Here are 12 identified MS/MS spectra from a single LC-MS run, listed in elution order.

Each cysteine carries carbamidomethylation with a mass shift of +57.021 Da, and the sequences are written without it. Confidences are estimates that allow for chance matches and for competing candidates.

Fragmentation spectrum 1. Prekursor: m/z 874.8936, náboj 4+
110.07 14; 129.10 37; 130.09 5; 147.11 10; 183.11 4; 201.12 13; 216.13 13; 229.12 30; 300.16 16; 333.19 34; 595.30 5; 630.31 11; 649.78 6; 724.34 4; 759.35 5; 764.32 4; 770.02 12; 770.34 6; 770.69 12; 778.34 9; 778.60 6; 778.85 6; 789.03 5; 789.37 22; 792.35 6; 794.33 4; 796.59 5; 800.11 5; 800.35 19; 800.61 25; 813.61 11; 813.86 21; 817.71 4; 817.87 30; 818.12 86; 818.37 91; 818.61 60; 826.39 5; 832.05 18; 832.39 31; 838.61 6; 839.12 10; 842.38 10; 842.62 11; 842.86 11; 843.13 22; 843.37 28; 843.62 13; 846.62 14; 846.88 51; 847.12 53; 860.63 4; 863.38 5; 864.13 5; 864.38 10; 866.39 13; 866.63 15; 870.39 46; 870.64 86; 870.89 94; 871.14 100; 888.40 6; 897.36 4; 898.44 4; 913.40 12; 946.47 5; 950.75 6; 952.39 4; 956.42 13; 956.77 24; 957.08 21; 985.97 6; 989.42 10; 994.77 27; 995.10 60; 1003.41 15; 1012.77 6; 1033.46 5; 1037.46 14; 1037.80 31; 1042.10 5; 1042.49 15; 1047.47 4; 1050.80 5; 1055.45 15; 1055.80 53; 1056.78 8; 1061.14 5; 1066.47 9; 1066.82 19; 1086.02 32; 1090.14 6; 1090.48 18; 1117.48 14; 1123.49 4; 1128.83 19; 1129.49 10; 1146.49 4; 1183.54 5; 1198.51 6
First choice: IDASKN(+0.98)EEDEGHSNSSPRHSEAATAQREEWK, probability 0.99
Monoisotopic mass: 3495.5523 Da
Error: -2.0 ppm
Matched intensity: 47%
Cleavages seen: 19 of 30
Source protein: Heterogeneous nuclear ribonucleoprotein D0 (HNRNPD, Q14103)
Assignments: {"110.07": "immonium H", "129.10": "y1-H2O", "130.09": "y1-NH3", "147.11": "y1", "201.12": "a2", "229.12": "b2", "300.16": "b3", "333.19": "y2", "595.30": "y10++", "630.31": "b6", "724.34": "y19+++", "759.35": "b7", "764.32": "b14++", "770.02": "y20+++", "789.03": "y21+++", "800.11": "y28++++", "832.05": "y22+++", "832.39": "y22+++ isotope", "846.62": "y30++++", "870.39": "y23+++", "870.64": "prec-NH3++++", "870.89": "prec-NH3++++ isotope", "871.14": "prec-NH3++++ 2nd isotope", "888.40": "b8", "898.44": "y15++", "913.40": "y24+++", "946.47": "y7", "956.42": "y25+++", "994.77": "y26+++", "995.10": "y26+++ isotope", "1003.41": "b9", "1037.46": "y27+++", "1042.49": "y18++", "1055.45": "b29+++", "1066.47": "y28+++", "1086.02": "y19++", "1090.14": "y29+++", "1090.48": "y29+++ isotope", "1117.48": "b30+++"}

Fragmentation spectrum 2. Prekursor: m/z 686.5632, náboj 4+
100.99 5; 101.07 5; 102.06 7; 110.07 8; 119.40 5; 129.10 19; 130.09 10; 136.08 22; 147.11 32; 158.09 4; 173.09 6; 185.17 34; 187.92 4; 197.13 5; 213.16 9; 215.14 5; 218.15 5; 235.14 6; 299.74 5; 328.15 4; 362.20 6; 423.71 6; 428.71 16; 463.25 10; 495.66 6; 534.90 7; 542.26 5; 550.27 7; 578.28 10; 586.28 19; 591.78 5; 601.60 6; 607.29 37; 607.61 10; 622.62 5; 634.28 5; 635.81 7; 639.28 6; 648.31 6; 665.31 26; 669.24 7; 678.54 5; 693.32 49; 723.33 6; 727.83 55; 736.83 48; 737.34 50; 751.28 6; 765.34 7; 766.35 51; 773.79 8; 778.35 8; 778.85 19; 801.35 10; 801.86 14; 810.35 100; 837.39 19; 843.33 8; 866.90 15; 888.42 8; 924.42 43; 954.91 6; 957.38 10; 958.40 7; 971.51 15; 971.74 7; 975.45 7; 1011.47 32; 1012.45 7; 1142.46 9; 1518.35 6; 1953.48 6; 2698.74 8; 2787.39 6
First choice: ELARRDDIEDGDSM(+15.99)ISSATSDTGSAK, probability 0.99
Monoisotopic mass: 2742.2250 Da
Error: -0.5 ppm
Matched intensity: 63%
Cleavages seen: 16 of 25
Source protein: Protein polybromo-1 (PBRM1, Q86U86)
Assignments: {"102.06": "a1", "129.10": "y1-H2O", "130.09": "y1-NH3", "147.11": "y1", "173.09": "y4-NH3++", "215.14": "a2", "218.15": "y2", "362.20": "y4", "428.71": "b7++", "463.25": "y5", "578.28": "y6", "607.29": "b10++", "635.81": "b11++", "665.31": "y7", "693.32": "b12++", "727.83": "b13-H2O++", "736.83": "b13++", "737.34": "b13++ isotope", "766.35": "y8", "801.35": "b14-H2O++", "810.35": "b14++", "837.39": "y9", "866.90": "b15++", "924.42": "y10", "1011.47": "y11"}

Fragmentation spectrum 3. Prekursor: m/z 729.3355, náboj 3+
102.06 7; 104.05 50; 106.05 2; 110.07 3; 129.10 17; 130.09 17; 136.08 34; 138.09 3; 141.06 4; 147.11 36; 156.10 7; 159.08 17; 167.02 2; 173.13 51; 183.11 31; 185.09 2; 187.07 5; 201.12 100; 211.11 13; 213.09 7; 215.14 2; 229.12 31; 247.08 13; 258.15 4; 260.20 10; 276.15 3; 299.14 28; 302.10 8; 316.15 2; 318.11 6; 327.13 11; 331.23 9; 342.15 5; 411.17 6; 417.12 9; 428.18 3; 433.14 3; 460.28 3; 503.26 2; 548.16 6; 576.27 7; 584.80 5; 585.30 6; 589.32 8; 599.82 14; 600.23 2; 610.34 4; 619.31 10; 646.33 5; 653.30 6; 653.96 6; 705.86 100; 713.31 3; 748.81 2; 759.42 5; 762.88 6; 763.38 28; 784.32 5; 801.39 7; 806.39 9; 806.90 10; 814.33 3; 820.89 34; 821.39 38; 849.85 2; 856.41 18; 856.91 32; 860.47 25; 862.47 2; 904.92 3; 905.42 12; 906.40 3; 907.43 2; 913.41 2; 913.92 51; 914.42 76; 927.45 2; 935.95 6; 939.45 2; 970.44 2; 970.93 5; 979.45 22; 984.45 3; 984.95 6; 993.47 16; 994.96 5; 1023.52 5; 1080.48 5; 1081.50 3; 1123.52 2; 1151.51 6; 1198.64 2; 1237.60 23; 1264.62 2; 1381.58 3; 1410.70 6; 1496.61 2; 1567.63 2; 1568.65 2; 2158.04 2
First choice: EVMN(+0.98)ADDPDLQRPDEEAIK, probability 0.99
Monoisotopic mass: 2184.9845 Da
Error: +0.1 ppm
Matched intensity: 66%
Cleavages seen: 13 of 18
Source protein: SNW domain-containing protein 1 (SNW1, Q13573)
Assignments: {"102.06": "a1", "104.05": "immonium M", "129.10": "y1-H2O", "130.09": "y1-NH3", "147.11": "y1", "159.08": "N(+0.98)A-CO internal", "185.09": "DP-CO internal", "187.07": "N(+0.98)A internal", "201.12": "a2", "211.11": "b2-H2O", "213.09": "DP internal", "229.12": "b2", "247.08": "MN(+0.98) internal", "260.20": "y2", "302.10": "N(+0.98)AD internal", "318.11": "MN(+0.98)A internal", "331.23": "y3", "342.15": "b3-H2O", "417.12": "N(+0.98)ADD internal", "433.14": "MN(+0.98)AD internal", "460.28": "y4", "589.32": "y5", "599.82": "y10++", "653.30": "y17+++", "705.86": "y12++", "763.38": "y13++", "801.39": "y7", "820.89": "y14++", "821.39": "y14++ isotope", "856.41": "y15++", "856.91": "y15++ isotope", "904.92": "y16-H2O++", "905.42": "y16-NH3++", "913.92": "y16++", "914.42": "y16++ isotope", "970.44": "y17-H2O++", "970.93": "y17-NH3++", "979.45": "y17++", "1198.64": "y10"}

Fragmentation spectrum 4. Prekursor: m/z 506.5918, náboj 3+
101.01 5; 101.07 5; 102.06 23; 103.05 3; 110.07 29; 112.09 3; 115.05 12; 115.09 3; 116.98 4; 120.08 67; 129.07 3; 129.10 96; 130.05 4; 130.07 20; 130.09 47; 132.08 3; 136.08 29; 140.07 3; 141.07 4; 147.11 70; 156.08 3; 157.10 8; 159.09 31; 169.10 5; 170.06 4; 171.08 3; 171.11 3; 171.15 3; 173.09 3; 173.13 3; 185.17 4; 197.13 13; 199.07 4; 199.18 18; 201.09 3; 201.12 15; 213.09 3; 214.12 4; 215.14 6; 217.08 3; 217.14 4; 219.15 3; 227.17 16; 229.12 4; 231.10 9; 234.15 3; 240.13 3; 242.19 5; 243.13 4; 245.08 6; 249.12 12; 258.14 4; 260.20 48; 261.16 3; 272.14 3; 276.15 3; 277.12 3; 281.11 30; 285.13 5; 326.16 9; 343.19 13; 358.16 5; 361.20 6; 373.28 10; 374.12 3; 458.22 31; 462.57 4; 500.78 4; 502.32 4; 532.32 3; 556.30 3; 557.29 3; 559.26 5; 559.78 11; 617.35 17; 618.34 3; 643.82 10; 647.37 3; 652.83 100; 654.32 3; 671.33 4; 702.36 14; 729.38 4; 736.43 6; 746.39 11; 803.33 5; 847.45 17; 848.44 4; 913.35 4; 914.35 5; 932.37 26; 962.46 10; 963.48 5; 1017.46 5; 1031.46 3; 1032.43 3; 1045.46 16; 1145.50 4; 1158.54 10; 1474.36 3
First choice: GGVWRN(+0.98)TEDEILK, probability 0.99
Monoisotopic mass: 1516.7522 Da
Error: +0.9 ppm
Matched intensity: 52%
Cleavages seen: 11 of 12
Source protein: Cell division cycle 5-like protein (CDC5L, Q99459)
Assignments: {"102.06": "immonium E", "112.09": "immonium R-NH3", "115.05": "b2", "129.10": "y1-H2O", "130.09": "y1-NH3", "147.11": "y1", "159.09": "immonium W", "214.12": "b3", "242.19": "y2-H2O", "260.20": "y2", "358.16": "DEI internal", "373.28": "y3", "374.12": "EDE internal", "458.22": "WRN(+0.98) internal", "502.32": "y4", "556.30": "b5", "559.26": "WRN(+0.98)T internal", "559.78": "y9++", "617.35": "y5", "643.82": "y10-H2O++", "652.83": "y10++", "671.33": "b6", "702.36": "y11++", "729.38": "y6-NH3", "746.39": "y6", "847.45": "y7", "962.46": "y8", "1145.50": "b10"}

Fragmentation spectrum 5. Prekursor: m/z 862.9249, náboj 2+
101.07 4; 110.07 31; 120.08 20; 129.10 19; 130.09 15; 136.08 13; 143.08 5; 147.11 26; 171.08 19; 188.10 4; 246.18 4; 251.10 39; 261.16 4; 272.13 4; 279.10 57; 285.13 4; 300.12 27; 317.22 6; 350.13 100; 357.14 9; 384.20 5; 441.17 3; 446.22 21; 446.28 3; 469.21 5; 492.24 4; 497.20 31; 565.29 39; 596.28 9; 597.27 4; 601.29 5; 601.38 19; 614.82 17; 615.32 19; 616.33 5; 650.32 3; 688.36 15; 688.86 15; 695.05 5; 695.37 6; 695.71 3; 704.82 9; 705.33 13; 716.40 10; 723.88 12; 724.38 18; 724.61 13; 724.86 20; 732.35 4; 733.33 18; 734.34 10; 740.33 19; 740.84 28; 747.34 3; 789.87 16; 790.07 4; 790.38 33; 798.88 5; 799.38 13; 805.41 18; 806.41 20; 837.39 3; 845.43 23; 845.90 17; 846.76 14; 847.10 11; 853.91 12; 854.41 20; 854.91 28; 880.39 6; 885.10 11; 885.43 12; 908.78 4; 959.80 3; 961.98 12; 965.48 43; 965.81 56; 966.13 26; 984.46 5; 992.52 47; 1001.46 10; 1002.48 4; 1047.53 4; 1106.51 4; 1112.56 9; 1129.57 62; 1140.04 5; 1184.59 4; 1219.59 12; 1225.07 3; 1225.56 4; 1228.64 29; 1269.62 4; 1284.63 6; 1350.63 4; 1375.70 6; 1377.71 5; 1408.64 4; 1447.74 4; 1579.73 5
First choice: DYAFVHFEDRGAAVK, probability 0.99
Monoisotopic mass: 1723.8318 Da
Error: +2.0 ppm
Matched intensity: 61%
Cleavages seen: 12 of 14
Source protein: Heterogeneous nuclear ribonucleoprotein R (HNRNPR, O43390)
Assignments: {"110.07": "immonium H", "120.08": "immonium F", "129.10": "y1-H2O", "130.09": "y1-NH3", "136.08": "immonium Y", "143.08": "AA internal", "147.11": "y1", "246.18": "y2", "251.10": "a2", "279.10": "b2", "285.13": "HF internal", "317.22": "y3", "350.13": "b3", "384.20": "FVH internal", "469.21": "a4", "497.20": "b4", "565.29": "y10++", "596.28": "b5", "601.38": "y6", "614.82": "y11++", "615.32": "y11++ isotope", "688.36": "y12++", "688.86": "y12++ isotope", "704.82": "b12++", "705.33": "b12++ isotope", "716.40": "y7", "723.88": "y13++", "733.33": "b6", "740.33": "b13++", "740.84": "b13++ isotope", "789.87": "b14++", "805.41": "y14++", "845.43": "y8", "853.91": "prec-H2O++", "854.41": "prec-NH3++", "854.91": "prec-NH3++ isotope", "880.39": "b7", "992.52": "y9", "1112.56": "y10-NH3", "1129.57": "y10", "1228.64": "y11", "1375.70": "y12", "1408.64": "b12"}

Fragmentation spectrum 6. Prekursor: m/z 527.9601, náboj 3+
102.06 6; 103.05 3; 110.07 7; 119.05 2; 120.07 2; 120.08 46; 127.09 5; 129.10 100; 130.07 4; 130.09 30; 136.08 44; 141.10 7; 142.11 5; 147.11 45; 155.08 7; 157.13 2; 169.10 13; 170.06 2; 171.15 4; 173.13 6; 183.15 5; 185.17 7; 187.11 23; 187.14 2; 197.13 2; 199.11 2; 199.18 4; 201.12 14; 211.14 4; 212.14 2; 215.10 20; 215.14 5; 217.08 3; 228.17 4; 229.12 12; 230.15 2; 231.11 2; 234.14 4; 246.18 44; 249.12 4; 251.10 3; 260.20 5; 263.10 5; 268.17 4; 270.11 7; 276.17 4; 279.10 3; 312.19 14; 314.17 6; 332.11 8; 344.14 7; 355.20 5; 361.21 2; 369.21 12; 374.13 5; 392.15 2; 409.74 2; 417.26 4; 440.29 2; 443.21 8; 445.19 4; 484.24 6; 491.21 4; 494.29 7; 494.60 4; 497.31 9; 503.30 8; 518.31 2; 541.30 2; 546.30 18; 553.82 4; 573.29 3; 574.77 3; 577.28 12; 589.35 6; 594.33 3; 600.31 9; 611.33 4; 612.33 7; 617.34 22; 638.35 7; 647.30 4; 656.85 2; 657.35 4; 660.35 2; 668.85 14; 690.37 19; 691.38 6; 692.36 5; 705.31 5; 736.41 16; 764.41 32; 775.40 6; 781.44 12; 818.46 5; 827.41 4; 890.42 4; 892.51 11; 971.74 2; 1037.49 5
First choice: RIFEAFKLTDDVK, probability 0.99
Monoisotopic mass: 1580.8562 Da
Error: +1.4 ppm
Matched intensity: 53%
Cleavages seen: 10 of 12
Source protein: Splicing factor 3B subunit 2 (SF3B2, Q13435)
Assignments: {"102.06": "immonium E", "120.08": "immonium F", "127.09": "b2-NH3++", "129.10": "y1-H2O", "130.09": "y1-NH3", "147.11": "y1", "228.17": "y2-H2O", "246.18": "y2", "332.11": "TDD internal", "361.21": "y3", "409.74": "y7++", "417.26": "b3", "445.19": "LTDD internal", "494.29": "b8-H2O++", "503.30": "b8++", "518.31": "a4", "546.30": "b4", "553.82": "b9++", "577.28": "y5", "589.35": "a5", "600.31": "b5-NH3", "611.33": "b10++", "617.34": "b5", "668.85": "b11++", "690.37": "y6", "736.41": "a6", "764.41": "b6", "818.46": "y7", "892.51": "b7"}

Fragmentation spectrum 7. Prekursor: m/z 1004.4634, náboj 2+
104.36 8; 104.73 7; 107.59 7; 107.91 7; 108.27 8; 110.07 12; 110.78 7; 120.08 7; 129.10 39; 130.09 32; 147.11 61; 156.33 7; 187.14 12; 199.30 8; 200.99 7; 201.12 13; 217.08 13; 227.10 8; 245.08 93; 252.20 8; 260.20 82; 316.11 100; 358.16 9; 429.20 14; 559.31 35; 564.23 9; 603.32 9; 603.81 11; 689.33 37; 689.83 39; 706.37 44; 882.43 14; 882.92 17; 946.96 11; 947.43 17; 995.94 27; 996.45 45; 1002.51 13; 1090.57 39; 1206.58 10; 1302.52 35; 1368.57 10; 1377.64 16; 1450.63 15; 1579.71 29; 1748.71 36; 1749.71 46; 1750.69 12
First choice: DEALSDGDDLRDFPSDLK, probability 0.99
Monoisotopic mass: 2006.9069 Da
Error: +2.7 ppm
Matched intensity: 76%
Cleavages seen: 11 of 17
Source protein: DNA repair protein complementing XP-C cells (XPC, Q01831)
Assignments: {"120.08": "immonium F", "129.10": "y1-H2O", "130.09": "y1-NH3", "147.11": "y1", "201.12": "LS internal", "217.08": "a2", "245.08": "b2", "260.20": "y2", "316.11": "b3", "429.20": "b4", "559.31": "y5", "603.32": "y10++", "689.33": "y12++", "689.83": "y12++ isotope", "706.37": "y6", "882.43": "y16++", "946.96": "y17++", "995.94": "prec-NH3++", "1090.57": "y9", "1302.52": "b12", "1377.64": "y12", "1579.71": "y14", "1748.71": "b16", "1749.71": "b16 isotope"}

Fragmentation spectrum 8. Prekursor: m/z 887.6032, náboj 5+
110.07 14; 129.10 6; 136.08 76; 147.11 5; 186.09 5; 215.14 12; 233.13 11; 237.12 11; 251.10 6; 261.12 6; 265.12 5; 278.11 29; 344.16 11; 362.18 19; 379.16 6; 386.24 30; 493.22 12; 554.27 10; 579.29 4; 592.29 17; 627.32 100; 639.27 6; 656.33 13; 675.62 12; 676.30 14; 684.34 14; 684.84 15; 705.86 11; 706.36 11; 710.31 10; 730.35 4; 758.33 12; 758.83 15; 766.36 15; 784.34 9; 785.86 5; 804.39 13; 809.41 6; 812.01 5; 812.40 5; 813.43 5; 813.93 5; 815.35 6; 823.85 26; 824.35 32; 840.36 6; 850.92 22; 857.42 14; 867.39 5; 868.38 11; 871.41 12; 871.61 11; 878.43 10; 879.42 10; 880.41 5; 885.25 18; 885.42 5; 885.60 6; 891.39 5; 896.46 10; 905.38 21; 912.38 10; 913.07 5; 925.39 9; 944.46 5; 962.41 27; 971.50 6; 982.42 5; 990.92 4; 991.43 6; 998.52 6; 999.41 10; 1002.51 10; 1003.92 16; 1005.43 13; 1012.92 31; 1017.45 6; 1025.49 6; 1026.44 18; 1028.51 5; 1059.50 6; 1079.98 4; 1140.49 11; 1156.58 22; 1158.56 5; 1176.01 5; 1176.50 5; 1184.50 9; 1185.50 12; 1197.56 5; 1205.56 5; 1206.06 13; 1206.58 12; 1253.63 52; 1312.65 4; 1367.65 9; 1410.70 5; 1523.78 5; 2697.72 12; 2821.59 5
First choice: (-17.03)-QIHMVHKPDDDTDMYNTPYTYNAGLYNPPYSAQSHPAAK, probability 0.90
Monoisotopic mass: 4432.9794 Da
Error: +0.1 ppm
Matched intensity: 61%
Cleavages seen: 16 of 38
Source protein: Sorbin and SH3 domain-containing protein 2 (SORBS2, O94875)
Assignments: {"110.07": "immonium H", "129.10": "y1-H2O", "136.08": "immonium Y", "147.11": "y1", "186.09": "NA internal", "233.13": "PY-CO internal", "237.12": "YT-CO internal", "251.10": "YS internal", "261.12": "PY internal", "265.12": "YT internal", "278.11": "YN internal", "362.18": "b3", "379.16": "YNT internal", "386.24": "y4", "493.22": "b4", "592.29": "b5", "627.32": "y12++", "675.62": "b17+++", "684.34": "y13++", "684.84": "y13++ isotope", "710.31": "PYTYNA internal", "758.33": "b13++", "758.83": "b13++ isotope", "815.35": "b14-NH3++", "823.85": "b14++", "824.35": "b14++ isotope", "850.92": "y16++", "879.42": "y9-NH3", "896.46": "y9", "905.38": "b15++", "962.41": "b16++", "1003.92": "b17-H2O++", "1012.92": "b17++", "1059.50": "y10", "1156.58": "y11", "1184.50": "b20-H2O++", "1205.56": "y22++", "1206.06": "y22++ isotope", "1253.63": "y12", "1367.65": "y13"}

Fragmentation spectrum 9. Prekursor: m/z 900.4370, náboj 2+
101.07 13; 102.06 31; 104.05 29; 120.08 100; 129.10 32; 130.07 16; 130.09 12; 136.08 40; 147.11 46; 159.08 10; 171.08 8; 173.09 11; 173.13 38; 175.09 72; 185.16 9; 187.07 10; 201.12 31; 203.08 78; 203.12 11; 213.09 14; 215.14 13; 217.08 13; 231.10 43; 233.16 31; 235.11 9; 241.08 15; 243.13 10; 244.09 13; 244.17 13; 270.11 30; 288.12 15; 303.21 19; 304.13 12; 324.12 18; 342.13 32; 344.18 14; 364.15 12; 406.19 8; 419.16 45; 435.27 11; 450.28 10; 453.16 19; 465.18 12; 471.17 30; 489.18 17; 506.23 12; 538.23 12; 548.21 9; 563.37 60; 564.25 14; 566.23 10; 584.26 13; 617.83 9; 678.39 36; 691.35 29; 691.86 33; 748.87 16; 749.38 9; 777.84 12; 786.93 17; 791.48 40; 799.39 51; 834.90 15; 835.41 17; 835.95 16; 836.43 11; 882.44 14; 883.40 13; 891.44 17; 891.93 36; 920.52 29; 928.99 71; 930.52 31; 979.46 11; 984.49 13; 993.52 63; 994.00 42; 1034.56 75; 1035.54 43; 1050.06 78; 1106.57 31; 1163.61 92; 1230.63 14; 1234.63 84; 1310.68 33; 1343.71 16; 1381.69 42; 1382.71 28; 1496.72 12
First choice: MATDFAENELDLFRK, probability 0.99
Monoisotopic mass: 1798.8560 Da
Error: +1.9 ppm
Matched intensity: 55%
Cleavages seen: 14 of 14
Source protein: Non-structural maintenance of chromosomes element 1 homolog (NSMCE1, Q8WV22)
Assignments: {"102.06": "immonium E", "104.05": "immonium M", "120.08": "immonium F", "129.10": "y1-H2O", "130.09": "y1-NH3", "147.11": "y1", "173.09": "AT internal", "175.09": "a2", "203.08": "b2", "215.14": "EL-CO internal", "217.08": "TD internal", "243.13": "EL internal", "244.09": "EN internal", "270.11": "ATD-H2O internal", "288.12": "ATD internal", "303.21": "y2", "304.13": "b3", "364.15": "TDF internal", "419.16": "b4", "450.28": "y3", "538.23": "a5", "548.21": "b5-H2O", "563.37": "y4", "566.23": "b5", "617.83": "y10++", "678.39": "y5", "691.35": "y11++", "691.86": "y11++ isotope", "748.87": "y12++", "791.48": "y6", "799.39": "y13++", "834.90": "y14++", "835.41": "y14++ isotope", "891.44": "prec-H2O++", "891.93": "prec-NH3++", "920.52": "y7", "1034.56": "y8", "1163.61": "y9", "1234.63": "y10", "1381.69": "y11", "1496.72": "y12"}

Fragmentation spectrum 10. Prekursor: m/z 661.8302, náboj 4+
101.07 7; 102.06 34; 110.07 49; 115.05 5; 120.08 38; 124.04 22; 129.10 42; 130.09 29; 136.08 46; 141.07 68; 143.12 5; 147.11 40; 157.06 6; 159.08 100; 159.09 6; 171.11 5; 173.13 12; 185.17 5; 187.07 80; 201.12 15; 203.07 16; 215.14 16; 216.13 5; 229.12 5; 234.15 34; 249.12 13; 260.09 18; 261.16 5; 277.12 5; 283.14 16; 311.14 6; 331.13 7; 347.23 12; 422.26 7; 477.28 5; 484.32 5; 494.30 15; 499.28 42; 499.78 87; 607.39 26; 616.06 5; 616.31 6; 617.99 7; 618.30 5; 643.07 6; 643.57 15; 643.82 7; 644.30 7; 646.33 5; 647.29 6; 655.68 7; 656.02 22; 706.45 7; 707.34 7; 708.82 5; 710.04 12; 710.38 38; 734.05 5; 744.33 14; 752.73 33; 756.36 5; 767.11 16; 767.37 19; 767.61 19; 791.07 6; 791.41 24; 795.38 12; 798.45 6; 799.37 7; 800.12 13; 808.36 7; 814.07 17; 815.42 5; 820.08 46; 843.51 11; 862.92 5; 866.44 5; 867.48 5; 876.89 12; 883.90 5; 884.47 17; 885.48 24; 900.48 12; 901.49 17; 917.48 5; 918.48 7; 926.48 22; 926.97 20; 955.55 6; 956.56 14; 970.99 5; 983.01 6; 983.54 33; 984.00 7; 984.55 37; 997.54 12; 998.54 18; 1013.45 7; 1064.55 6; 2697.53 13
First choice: GESDGAYIHRMQQEAQHVLFLSK, probability 0.99
Monoisotopic mass: 2643.2864 Da
Error: +2.0 ppm
Matched intensity: 44%
Cleavages seen: 13 of 22
Source protein: Coiled-coil domain-containing protein 137 (CCDC137, Q6PK04)
Assignments: {"101.07": "immonium Q", "102.06": "immonium E", "110.07": "immonium H", "120.08": "immonium F", "129.10": "y1-H2O", "130.09": "y1-NH3", "136.08": "immonium Y", "147.11": "y1", "159.08": "a2", "187.07": "b2", "216.13": "y2-H2O", "234.15": "y2", "260.09": "SDG internal", "331.13": "SDGA internal", "347.23": "y3", "422.26": "y7++", "477.28": "y4-NH3", "494.30": "y4", "607.39": "y5", "617.99": "y15+++", "655.68": "y16+++", "706.45": "y6", "710.04": "y17+++", "752.73": "y19+++", "791.07": "y20+++", "820.08": "y21+++", "843.51": "y7", "917.48": "y15-H2O++", "926.48": "y15++", "1064.55": "y17++"}

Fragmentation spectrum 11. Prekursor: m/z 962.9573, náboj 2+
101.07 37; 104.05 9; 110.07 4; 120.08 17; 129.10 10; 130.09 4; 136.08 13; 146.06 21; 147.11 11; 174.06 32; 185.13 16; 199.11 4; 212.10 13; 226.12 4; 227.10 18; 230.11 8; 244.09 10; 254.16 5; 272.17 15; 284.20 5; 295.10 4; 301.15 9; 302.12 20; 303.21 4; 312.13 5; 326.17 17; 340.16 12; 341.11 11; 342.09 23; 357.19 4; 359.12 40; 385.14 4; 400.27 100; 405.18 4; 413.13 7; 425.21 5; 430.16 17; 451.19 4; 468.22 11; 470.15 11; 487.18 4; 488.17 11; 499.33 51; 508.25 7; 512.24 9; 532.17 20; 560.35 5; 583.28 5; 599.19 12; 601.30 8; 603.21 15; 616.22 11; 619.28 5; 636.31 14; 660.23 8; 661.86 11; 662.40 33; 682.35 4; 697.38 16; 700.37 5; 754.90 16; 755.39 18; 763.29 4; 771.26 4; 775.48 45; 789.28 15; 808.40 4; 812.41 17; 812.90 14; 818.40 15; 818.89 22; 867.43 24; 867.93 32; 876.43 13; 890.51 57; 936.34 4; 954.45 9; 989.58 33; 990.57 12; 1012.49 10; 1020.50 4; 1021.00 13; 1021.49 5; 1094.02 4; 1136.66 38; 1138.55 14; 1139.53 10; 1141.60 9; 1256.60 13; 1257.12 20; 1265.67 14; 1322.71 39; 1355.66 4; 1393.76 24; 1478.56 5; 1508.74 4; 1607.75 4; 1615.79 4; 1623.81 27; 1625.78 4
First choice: (+43.01)-MQNDAGEFVDLYVPRK, probability 0.90
Monoisotopic mass: 1923.9149 Da
Error: -7.7 ppm
Matched intensity: 44%
Cleavages seen: 12 of 15
Source protein: Small ribosomal subunit protein eS21 (RPS21, P63220)
Assignments: {"101.07": "immonium Q", "104.05": "immonium M", "120.08": "immonium F", "129.10": "y1-H2O", "130.09": "y1-NH3", "136.08": "immonium Y", "147.11": "y1", "244.09": "DAG internal", "254.16": "PR internal", "303.21": "y2", "400.27": "y3", "405.18": "AGEF internal", "499.33": "y4", "661.86": "y11++", "662.40": "y5", "697.38": "y12++", "754.90": "y13++", "771.26": "b7-H2O", "775.48": "y6", "789.28": "b7", "867.43": "y15-NH3++", "890.51": "y7", "936.34": "b8", "954.45": "prec-NH3++", "989.58": "y8", "1136.66": "y9", "1322.71": "y11", "1393.76": "y12"}

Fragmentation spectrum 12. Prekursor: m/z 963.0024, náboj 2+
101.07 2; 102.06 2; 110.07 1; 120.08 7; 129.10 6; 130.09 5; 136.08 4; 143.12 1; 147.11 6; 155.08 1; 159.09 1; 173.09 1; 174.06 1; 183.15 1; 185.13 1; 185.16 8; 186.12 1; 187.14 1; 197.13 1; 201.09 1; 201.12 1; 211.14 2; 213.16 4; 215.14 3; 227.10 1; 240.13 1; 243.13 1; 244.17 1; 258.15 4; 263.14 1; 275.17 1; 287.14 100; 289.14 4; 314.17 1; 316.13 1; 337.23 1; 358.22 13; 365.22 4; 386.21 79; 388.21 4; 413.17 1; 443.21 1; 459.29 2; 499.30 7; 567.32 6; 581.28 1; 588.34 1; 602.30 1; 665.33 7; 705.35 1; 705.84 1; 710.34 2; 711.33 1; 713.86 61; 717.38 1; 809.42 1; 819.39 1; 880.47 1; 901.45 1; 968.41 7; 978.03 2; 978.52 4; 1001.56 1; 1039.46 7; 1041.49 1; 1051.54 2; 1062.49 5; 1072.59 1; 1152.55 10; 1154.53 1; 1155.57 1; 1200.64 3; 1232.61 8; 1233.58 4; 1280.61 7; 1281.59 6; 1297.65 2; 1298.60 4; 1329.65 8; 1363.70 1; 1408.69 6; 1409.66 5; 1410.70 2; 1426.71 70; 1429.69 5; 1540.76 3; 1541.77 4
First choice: (+42.01)-MLVIPPGLSEEEEALQK, probability 0.99
Monoisotopic mass: 1923.9863 Da
Error: +2.0 ppm
Matched intensity: 74%
Cleavages seen: 11 of 16
Source protein: Negative elongation factor E (NELFE, P18615)
Assignments: {"101.07": "immonium Q", "102.06": "immonium E", "129.10": "y1-H2O", "130.09": "y1-NH3", "147.11": "y1", "155.08": "PG internal", "173.09": "EA-CO internal", "174.06": "b1", "183.15": "IP-CO internal", "185.13": "AL internal", "185.16": "LV-CO internal", "201.09": "EA internal", "201.12": "LS internal", "211.14": "IP internal", "213.16": "LV internal", "258.15": "y2-NH3", "275.17": "y2", "287.14": "b2", "314.17": "EAL internal", "358.22": "a3", "365.22": "IPPG internal", "386.21": "b3", "443.21": "EEAL internal", "459.29": "y4", "499.30": "b4", "588.34": "y5", "665.33": "y12++", "705.35": "y13-NH3++", "713.86": "y13++", "717.38": "y6", "1062.49": "y9", "1329.65": "y12", "1408.69": "y13-H2O", "1426.71": "y13"}

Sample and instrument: Sample origin: Homo sapiens. Recorded for this sample: method: Q Exactive, LC-MS/MS. Digest: trypsin. Precursor fragmentation: HCD.